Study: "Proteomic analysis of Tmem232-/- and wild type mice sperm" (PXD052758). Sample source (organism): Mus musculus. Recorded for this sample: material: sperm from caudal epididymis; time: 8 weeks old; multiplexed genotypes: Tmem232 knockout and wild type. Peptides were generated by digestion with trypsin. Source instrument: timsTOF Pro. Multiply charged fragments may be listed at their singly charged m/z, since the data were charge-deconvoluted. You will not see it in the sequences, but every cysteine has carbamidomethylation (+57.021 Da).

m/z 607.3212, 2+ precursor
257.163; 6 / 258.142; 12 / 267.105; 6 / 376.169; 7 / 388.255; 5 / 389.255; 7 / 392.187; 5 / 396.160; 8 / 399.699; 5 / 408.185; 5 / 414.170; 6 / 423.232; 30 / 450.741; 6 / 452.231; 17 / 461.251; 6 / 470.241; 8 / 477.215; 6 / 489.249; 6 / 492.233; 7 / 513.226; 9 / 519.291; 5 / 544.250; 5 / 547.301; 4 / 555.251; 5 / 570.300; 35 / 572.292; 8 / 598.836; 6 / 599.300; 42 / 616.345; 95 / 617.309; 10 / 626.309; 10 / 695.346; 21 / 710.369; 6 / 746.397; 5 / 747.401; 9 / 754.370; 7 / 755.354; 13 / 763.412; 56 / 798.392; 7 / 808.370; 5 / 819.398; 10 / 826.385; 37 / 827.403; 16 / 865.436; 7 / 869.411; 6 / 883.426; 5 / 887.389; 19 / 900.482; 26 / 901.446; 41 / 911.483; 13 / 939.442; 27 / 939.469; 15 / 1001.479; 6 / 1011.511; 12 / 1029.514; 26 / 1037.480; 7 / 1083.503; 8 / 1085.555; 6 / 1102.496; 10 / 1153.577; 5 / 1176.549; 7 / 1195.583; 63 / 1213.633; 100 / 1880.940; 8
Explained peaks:
mz,ion
1213.633,precursor
616.345,y5
763.412,y6
826.385,b7
1029.514,y8
900.482,y7
695.346,b6
939.469,b8
1011.511,y8-H2O
258.142,y2-NH3
513.226,HFPM internal
470.241,b8 2+
798.392,a7
376.169,FPM internal
489.249,FPML internal
450.741,y7 2+
519.291,y4
808.370,b7-H2O
388.255,y3
ID: ALEHFPMLQK (0.99)
Mods: none
Explained intensity: 46%
Cleavages seen: 7 of 9
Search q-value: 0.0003
Protein match: Glycerol-3-phosphate dehydrogenase, mitochondrial (Gpd2, Q64521)
Location: 200-209